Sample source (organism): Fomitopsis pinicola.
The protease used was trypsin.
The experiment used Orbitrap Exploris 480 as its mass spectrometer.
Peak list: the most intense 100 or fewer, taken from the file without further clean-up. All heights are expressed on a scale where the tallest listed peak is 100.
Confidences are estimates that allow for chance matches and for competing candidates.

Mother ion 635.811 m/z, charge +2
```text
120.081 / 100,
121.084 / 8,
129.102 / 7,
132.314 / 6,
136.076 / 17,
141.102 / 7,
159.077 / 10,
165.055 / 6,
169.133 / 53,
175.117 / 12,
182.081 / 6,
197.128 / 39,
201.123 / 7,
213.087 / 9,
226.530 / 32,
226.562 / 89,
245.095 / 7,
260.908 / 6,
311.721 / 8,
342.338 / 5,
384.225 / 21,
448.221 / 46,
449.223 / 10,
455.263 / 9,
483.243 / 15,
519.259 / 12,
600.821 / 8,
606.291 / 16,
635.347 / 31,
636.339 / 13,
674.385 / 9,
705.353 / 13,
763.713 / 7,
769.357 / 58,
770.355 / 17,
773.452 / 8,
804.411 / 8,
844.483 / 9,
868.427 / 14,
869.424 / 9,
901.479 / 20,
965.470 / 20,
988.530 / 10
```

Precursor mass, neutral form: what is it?
Mass (neutral) 1269.607 Da, computed as (m/z − 1.00728) × 2.

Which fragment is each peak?
120.08 [imm F]; 121.08 [imm F+i]; 129.10 [y1-H2O]; 136.08 [imm Y]; 159.08 [b2]; 169.13 [internal PV-CO]; 197.13 [internal PV]; 245.10 [internal PM(+15.99)]; 384.23 [y4-CH4SO]; 448.22 [y4]; 449.22 [y4+i]; 455.26 [y5-CH4SO]; 483.24 [y9^2]; 519.26 [y5]; 606.29 [y6]; 705.35 [y7-CH4SO]; 769.36 [y7]; 770.36 [y7+i]; 868.43 [y8]; 869.42 [y8+i]; 901.48 [y9-CH4SO]; 965.47 [y9]

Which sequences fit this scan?
TGFPVYSAPM(+15.99)GK
Assignment confidence: 99%

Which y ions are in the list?
y4, y5, y6, y7, y8 and y9.